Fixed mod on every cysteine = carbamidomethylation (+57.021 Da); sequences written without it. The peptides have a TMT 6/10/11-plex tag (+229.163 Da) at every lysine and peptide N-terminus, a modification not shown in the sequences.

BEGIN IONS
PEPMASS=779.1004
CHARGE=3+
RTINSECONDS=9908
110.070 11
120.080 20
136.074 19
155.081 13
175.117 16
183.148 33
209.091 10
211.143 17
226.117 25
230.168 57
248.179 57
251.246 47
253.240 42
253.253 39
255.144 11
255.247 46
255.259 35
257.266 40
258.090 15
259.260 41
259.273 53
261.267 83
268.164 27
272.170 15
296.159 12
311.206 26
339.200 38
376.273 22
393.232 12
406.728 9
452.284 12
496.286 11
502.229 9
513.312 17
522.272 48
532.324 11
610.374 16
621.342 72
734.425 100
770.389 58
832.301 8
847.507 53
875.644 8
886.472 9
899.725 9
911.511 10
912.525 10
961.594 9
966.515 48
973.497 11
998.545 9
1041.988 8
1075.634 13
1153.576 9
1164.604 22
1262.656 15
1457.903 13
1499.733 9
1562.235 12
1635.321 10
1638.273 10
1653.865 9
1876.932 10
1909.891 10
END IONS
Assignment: YEVLILNPPTPVPCPIAGR
Confidence: 0.99
Mods: only the fixed ones
Monoisotopic mass: 2334.2973 Da
Matched intensity: 37%
Protein match: Uncharacterized protein (MGAL_10B013248, A0A8B6HHL6)
Protein positions: 443-461
Protein's organism: Mytilus galloprovincialis
Observed mass: 2334.279 Da
Order taken from the database: L6-P8, P9-T10, P11-V12, P13-C14, P15-G18
Labelled peaks: 175.117 -> y1 | 513.312 -> y5 | 770.389 -> y7 | 966.515 -> y9 | 1164.604 -> y11 | 393.232 -> b1 | 522.272 -> b2 | 621.342 -> b3 | 734.425 -> b4 | 847.507 -> b5 | 496.286 -> y5-NH3 | 296.159 -> int(PPT) | 339.200 -> int(PIAG) | 136.074 -> imm Y | 230.168 -> intact tag

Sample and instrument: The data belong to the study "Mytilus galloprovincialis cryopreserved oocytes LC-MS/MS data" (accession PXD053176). The origin of the sample is Mytilus galloprovincialis. The sample: material: oocytes; multiplexed conditions: seawater control, DMSO 1.5 M, ethylene glycol 1.5 M, each cryoprotectant with flash freezing or monitored slow freezing; fraction: 7. The proteins were cleaved with trypsin. The data come from LTQ Orbitrap Elite.